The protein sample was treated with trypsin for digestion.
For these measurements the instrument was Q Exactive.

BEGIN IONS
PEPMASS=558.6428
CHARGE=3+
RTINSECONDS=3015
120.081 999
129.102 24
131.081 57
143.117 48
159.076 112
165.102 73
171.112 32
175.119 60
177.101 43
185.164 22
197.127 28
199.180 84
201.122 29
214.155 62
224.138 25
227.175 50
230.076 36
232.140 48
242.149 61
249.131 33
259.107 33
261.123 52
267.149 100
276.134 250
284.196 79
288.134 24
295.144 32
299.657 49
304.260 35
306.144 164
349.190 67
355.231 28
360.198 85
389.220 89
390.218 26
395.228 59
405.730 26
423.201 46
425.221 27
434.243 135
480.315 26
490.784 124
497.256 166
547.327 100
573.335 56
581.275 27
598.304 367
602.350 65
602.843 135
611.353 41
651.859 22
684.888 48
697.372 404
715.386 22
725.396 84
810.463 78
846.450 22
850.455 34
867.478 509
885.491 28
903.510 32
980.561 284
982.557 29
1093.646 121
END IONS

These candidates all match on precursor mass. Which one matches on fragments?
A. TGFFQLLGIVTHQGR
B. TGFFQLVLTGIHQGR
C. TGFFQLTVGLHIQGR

A, sequence TGFFQLLGIVTHQGR. Totals of matched b and y ions: 22 for A, 14 for B and 12 for C.

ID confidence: 99%
What each peak is: 175.119 -> y1 +R; 232.140 -> y2 +G; 360.198 -> y3 +Q; 497.256 -> y4 +H; 249.131 -> y4^2; 598.304 -> y5 +T; 299.657 -> y5^2; 697.372 -> y6 +V; 349.190 -> y6^2; 810.463 -> y7 +I; 405.730 -> y7^2; 867.478 -> y8 +G; 434.243 -> y8^2; 980.561 -> y9 +L; 490.784 -> y9^2; 1093.646 -> y10 +L; 547.327 -> y10^2; 611.353 -> y11^2 +Q; 684.888 -> y12^2 +F; 159.076 -> b2 +TG; 306.144 -> b3 +F; 581.275 -> b5 +FQ; 850.455 -> y8-NH3; 602.350 -> y11-H2O^2; 602.843 -> y11-NH3^2; 288.134 -> b3-H2O; 846.450 -> b8-H2O; 131.081 -> a2; 143.117 -> internal LG-CO; 171.112 -> internal LG; 199.180 -> internal LL-CO; 201.122 -> internal VT; 214.155 -> internal QL-CO; 227.175 -> internal LL; 242.149 -> internal QL; 267.149 -> internal FF-CO; 276.134 -> internal FQ; 284.196 -> internal LLG; 295.144 -> internal FF; 355.231 -> internal QLL; 389.220 -> internal FQL; 423.201 -> internal FFQ; 120.081 -> imm. F